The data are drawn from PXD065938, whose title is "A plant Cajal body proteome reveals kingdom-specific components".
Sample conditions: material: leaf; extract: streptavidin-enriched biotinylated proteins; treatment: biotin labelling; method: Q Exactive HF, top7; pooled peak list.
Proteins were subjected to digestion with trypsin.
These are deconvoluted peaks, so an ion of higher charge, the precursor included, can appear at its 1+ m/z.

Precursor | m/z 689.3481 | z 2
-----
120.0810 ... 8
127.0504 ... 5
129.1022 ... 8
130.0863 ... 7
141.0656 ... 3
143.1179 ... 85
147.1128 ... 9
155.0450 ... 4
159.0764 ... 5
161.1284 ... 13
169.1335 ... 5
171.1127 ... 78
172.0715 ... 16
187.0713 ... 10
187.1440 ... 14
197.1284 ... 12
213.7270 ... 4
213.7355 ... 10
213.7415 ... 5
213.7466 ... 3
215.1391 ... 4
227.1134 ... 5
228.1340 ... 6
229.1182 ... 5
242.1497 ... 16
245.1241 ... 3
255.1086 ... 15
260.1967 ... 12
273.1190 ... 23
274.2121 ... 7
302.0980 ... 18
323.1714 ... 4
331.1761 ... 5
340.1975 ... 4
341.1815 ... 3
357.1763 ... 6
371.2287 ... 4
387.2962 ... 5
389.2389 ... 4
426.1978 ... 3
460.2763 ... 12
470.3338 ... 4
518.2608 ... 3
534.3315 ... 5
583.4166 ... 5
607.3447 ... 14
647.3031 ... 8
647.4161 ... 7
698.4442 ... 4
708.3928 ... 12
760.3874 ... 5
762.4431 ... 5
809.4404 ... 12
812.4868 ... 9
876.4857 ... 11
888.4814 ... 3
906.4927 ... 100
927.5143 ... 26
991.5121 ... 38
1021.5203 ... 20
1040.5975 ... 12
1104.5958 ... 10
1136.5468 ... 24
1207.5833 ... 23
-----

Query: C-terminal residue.
The residue is lysine (K).

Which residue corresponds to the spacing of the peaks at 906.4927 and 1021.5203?
A gap of 115.0276 fits aspartate (D), residue mass 115.0269.

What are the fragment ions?
147.11 y1 +K; 260.20 y2 +L; 389.24 y3 +E; 460.28 y4 +A; 607.34 y5 +F; 708.39 y6 +T; 809.44 y7 +T; 906.49 y8 +P; 1021.52 y9 +D; 1136.55 y10 +D; 1207.58 y11 +A; 171.11 b2 +GL; 242.15 b3 +A; 357.18 b4 +D; 129.10 y1-H2O; 130.09 y1-NH3; 371.23 y3-H2O; 888.48 y8-H2O; 143.12 a2; 159.08 AD-CO internal; 187.07 AD internal; 302.10 ADD internal; 518.26 PTTFA internal; 647.30 PTTFAE internal; 120.08 immonium F

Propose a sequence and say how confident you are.
GLADDPTTFAELK (prob. 0.99)